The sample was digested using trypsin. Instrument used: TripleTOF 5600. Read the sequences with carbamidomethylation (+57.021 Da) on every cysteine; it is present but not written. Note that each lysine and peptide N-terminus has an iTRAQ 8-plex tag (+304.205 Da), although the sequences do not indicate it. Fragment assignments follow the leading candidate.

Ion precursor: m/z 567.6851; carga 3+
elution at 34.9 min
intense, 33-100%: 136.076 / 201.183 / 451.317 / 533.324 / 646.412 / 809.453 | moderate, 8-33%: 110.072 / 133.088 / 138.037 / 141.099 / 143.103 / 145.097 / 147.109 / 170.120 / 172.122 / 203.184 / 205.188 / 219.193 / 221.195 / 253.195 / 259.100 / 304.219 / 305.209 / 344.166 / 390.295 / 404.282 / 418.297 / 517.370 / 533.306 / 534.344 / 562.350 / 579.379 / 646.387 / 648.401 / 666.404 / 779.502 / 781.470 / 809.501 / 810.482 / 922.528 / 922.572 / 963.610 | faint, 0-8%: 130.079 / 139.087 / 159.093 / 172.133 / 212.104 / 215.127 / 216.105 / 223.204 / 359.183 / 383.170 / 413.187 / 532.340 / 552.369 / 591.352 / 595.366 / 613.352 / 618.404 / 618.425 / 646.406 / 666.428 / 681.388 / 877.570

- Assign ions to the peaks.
  451.317 -> y1, 579.379 -> y2, 666.404 -> y3, 779.502 -> y4, 418.297 -> b1, 533.324 -> b2, 646.406 -> b3, 922.572 -> b5, 562.350 -> y2-NH3, 648.401 -> y3-H2O, 390.295 -> a1, 618.404 -> a3, 136.076 -> Imm-Y

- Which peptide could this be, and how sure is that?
  LDLYLLSQK
Estimated confidence: 0.99
Alternative assignments: none